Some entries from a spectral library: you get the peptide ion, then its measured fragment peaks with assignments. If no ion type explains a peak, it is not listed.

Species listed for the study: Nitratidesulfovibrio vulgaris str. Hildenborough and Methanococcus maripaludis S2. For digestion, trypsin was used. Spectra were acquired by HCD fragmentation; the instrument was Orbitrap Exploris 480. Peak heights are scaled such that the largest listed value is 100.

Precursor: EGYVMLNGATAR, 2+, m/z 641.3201
833.434 100 (y8)
702.393 63 (y7)
136.076 55 (immonium Y)
589.307 49 (y6)
932.502 36 (y9)
350.136 29 (b3)
175.120 18 (y1)
475.265 18 (y5)
431.194 17 (b4-H2O)
187.072 12 (b2)
102.055 8 (a1)
332.125 7 (b3-H2O)
421.211 5 (a4)
816.410 5 (y8-NH3)
449.206 5 (b4)
347.206 5 (y3)
572.279 5 (y6-NH3)
104.053 4 (immonium M)
685.367 4 (y7-NH3)
169.062 4 (b2-H2O)
Certainty: near certain

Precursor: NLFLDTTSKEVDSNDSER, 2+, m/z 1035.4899
375.204 100 (b3)
1026.984 88 (prec-NH3^2)
922.423 77 (y16^2 iso1)
707.299 77 (y6)
1050.437 61 (y9)
921.925 60 (y16^2)
228.135 55 (b2)
391.195 49 (y3)
200.140 48 (a2)
1265.565 47 (y11)
1026.493 42 (prec-H2O^2)
120.081 41 (immonium F)
1582.691 40 (y14)
822.325 37 (y7)
1467.663 35 (y13)
921.399 35 (y8)
1366.615 34 (y12)
1178.531 29 (y10)
848.393 27 (y15^2)
175.120 21 (y1)
1363.685 21 (b12)
1695.781 20 (y15)
791.848 19 (y14^2)
734.334 18 (y13^2)
1149.584 15 (b10)
978.468 13 (y17^2)
704.366 12 (b6)
603.320 12 (b5)
488.292 10 (b4)
347.207 7 (a3)
912.915 7 (y16-H2O^2)
1842.851 6 (y16)
787.401 6 (b7-H2O)
506.224 6 (y4)
874.438 6 (b8-H2O)
358.181 6 (b3-NH3)
620.267 5 (y5)
1032.432 5 (y9-H2O)
233.166 5 (int LF-CO)
261.161 5 (int LF)
839.390 4 (y15-H2O^2)
1131.583 4 (b10-H2O)
683.808 4 (y12^2)
1247.565 4 (y11-H2O)
1132.569 4 (b10-NH3)
686.352 4 (b6-H2O)
477.239 4 (int FLDT)
633.289 3 (y11^2)
357.195 3 (b3-H2O)
783.343 3 (y14-NH3^2)
687.342 3 (b6-NH3)
805.413 3 (b7)
1346.649 3 (b12-NH3)
1449.650 3 (y13-H2O)
Certainty: near certain

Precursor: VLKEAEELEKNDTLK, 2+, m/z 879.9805
773.903 100 (y13^2)
129.102 79 (y1-H2O)
1289.662 52 (y11)
1418.705 48 (y12)
830.444 38 (y14^2)
870.976 34 (prec-H2O^2)
470.301 30 (b4)
1218.621 29 (y10)
1089.582 27 (y9)
960.539 22 (y8)
718.411 21 (y6)
847.455 19 (y7)
185.165 19 (a2)
590.315 17 (y5)
361.245 17 (y3)
541.335 14 (b5)
806.926 13 (b14^2)
1398.724 13 (b12)
1546.799 13 (y13)
670.378 12 (b6)
1400.696 11 (y12-H2O)
709.855 11 (y12^2)
147.113 11 (y1)
242.188 11 (y2-H2O)
912.500 11 (b8)
213.160 10 (b2)
765.392 10 (y13-NH3^2)
764.898 9 (y13-H2O^2)
452.291 9 (b4-H2O)
341.254 8 (b3)
750.385 8 (b13^2)
799.427 8 (b7)
260.198 8 (y2)
1169.642 6 (b10)
797.924 6 (b14-H2O^2)
476.274 6 (y4)
458.225 6 (int KEAE)
1200.607 5 (y10-H2O)
1071.562 5 (y9-H2O)
1499.754 5 (b13)
240.135 5 (int KE-H2O)
741.377 5 (b13-H2O^2)
1272.626 4 (y11-NH3)
329.182 4 (int KEA)
699.860 4 (b12^2)
1612.848 4 (b14)
645.330 4 (y11^2)
130.086 3 (y1-NH3)
1271.656 3 (y11-H2O)
258.145 2 (int KE)
330.131 2 (int EAE)
1283.687 2 (b11)
513.340 2 (a5)
821.938 2 (y14-NH3^2)
371.228 2 (int LKE)
1023.529 2 (b9-H2O)
Certainty: near certain

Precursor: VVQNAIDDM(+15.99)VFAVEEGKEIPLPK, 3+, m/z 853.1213
244.166 100 (y2)
129.103 94 (y1-H2O)
171.150 87 (a2)
120.081 64 (immonium F)
454.306 55 (y4)
101.071 52 (immonium Q)
199.145 48 (b2)
1139.641 29 (y10)
1309.743 28 (y12)
512.285 27 (b5)
327.204 26 (b3)
1239.708 23 (y11 iso1)
966.996 23 (y17^2)
104.054 22 (immonium M)
1238.715 21 (y11)
1023.537 21 (y18^2)
147.114 19 (y1)
314.148 17 (int QNA)
881.541 16 (y8)
102.056 15 (immonium E)
1010.583 15 (y9)
909.470 15 (y16^2)
226.157 13 (y2-H2O)
299.173 12 (int NAI)
567.386 12 (y5)
495.256 12 (b5-NH3)
958.485 10 (y17-NH3^2)
Certainty: near certain

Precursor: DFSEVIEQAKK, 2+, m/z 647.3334
235.108 100 (a2)
638.827 70 (prec-NH3^2)
716.432 56 (y6)
129.102 54 (y1-H2O)
1031.576 53 (y9)
815.504 42 (y7)
263.103 37 (b2)
603.348 29 (y5)
944.544 25 (y8)
516.293 24 (y9^2)
120.081 24 (immonium F)
147.113 22 (y1)
461.166 20 (b4-H2O)
332.124 17 (b3-H2O)
479.177 14 (b4)
350.136 14 (b3)
474.306 12 (y4)
316.151 11 (int SEV)
102.055 11 (immonium E)
130.087 10 (y1-NH3)
578.244 10 (b5)
346.245 8 (y3)
240.099 7 (int EQ-H2O)
275.209 6 (y2)
200.140 6 (int AK)
258.109 6 (int EQ)
371.191 6 (int IEQ)
638.329 6 (prec-H2O^2)
589.820 5 (y10^2)
408.253 5 (y7^2)
585.336 4 (y5-H2O)
1013.553 4 (y9-H2O)
442.228 4 (int IEQA)
550.254 3 (a5)
507.286 3 (y9-H2O^2)
560.237 3 (b5-H2O)
101.108 3 (immonium K)
Certainty: very likely